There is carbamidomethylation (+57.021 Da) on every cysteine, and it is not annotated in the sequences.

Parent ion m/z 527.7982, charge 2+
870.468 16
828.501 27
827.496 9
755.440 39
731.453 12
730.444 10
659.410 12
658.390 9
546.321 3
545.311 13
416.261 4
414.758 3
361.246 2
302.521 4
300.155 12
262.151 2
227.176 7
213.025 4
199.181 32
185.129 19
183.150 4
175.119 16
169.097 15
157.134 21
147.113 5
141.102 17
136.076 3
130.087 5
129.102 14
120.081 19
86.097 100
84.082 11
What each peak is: 86.097 imm(L/I), 157.134 a2, 175.119 y1, 185.129 b2, 300.155 b3, 416.261 y3, 545.311 y4, 658.390 y5, 755.440 y6, 870.468 y7
Plausible peptides:
#1 LADPLEQLR (prob. 99%)
Modified residues: none
Molecular formula: C46H79N13O15
Mass error: -0.0 ppm
Explained intensity: 53%
Cleavages seen: 6 of 8
Precursor neutral mass: 1053.582 Da
Order not fixed by the main ion series: L1-A2, Q7-L8

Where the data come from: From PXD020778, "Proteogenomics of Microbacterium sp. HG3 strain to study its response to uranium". Sample organism: Microbacterium sp. Sample details: strain: HG3. Protease for the digest: trypsin. The mass spectrometer used for acquisition was Q Exactive HF.